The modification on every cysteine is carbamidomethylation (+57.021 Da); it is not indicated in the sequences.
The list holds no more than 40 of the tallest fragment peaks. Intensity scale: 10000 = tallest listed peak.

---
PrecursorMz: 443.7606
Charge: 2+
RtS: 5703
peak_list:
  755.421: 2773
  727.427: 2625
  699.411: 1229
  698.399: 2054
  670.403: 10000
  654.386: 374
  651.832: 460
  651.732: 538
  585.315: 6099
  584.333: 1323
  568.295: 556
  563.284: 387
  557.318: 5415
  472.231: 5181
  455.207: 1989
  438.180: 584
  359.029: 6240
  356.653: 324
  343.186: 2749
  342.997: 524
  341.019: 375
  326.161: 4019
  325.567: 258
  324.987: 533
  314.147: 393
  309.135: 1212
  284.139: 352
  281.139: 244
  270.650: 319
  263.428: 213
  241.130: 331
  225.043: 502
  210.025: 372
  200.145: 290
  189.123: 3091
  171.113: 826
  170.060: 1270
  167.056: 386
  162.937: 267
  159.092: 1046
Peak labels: imm(W) 159.092, y2-H2O+ 171.113, y2+ 189.123, b2-NH3+ 326.161, b2+ 343.186, b3-NH3+ 455.207, b3+ 472.231, a4+ 557.318, b4+ 585.315, a5+ 670.403, b5+ 698.399, a6+ 727.427, b6+ 755.421
Peptide candidates:
1) WRELLGL	0.95
PTMs: none
Calculated monoisotopic mass: 885.5072 Da
Error: -0.7 ppm
Intensity explained: 71%
Bonds covered: 5 of 6
Precursor neutral mass: 885.507 Da
Specificity: one end was not made by the enzyme
Order taken from the database: W1-R2

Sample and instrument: Sample conditions: organism: Carassius carassius. The protease here was trypsin. For these measurements the instrument was Q Exactive.